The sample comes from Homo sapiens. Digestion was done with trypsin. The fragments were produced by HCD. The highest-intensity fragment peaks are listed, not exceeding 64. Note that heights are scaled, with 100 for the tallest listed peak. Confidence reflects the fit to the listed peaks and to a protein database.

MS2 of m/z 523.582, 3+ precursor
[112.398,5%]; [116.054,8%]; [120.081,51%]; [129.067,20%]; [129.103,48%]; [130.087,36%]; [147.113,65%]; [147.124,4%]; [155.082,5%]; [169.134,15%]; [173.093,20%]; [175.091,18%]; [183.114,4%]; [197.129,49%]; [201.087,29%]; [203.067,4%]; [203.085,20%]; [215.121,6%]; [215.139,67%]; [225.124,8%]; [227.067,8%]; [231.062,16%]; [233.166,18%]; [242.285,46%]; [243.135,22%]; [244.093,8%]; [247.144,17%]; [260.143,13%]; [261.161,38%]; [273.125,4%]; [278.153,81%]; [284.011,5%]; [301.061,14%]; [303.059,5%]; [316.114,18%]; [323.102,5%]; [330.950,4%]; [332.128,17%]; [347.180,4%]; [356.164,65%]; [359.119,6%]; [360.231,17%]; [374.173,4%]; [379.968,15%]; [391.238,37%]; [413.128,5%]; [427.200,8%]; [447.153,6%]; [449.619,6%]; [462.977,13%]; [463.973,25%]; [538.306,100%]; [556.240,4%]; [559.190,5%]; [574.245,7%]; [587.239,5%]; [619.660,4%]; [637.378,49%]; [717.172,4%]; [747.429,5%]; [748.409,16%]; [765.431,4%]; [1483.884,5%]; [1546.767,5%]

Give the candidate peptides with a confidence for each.
EIMAEDDQVFLMK - very high

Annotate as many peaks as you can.
147.11 -> y1; 278.15 -> y2; 391.24 -> y3; 538.31 -> y4; 637.38 -> y5; 765.43 -> y6; 243.14 -> b2; 374.17 -> b3; 574.25 -> b5; 129.10 -> y1-H2O; 130.09 -> y1-NH3; 260.14 -> y2-H2O; 748.41 -> y6-NH3; 225.12 -> b2-H2O; 356.16 -> b3-H2O; 427.20 -> b4-H2O; 556.24 -> b5-H2O; 215.14 -> a2; 173.09 -> internal-AE-CO; 175.09 -> internal-MA-CO; 201.09 -> internal-AE; 203.07 -> internal-DD-CO; 203.09 -> internal-MA; 231.06 -> internal-DD; 233.17 -> internal-FL-CO; 244.09 -> internal-DQ; 247.14 -> internal-VF; 261.16 -> internal-FL; 316.11 -> internal-AED; 332.13 -> internal-MAE; 359.12 -> internal-DDQ; 360.23 -> internal-VFL; 447.15 -> internal-MAED; 120.08 -> Imm-F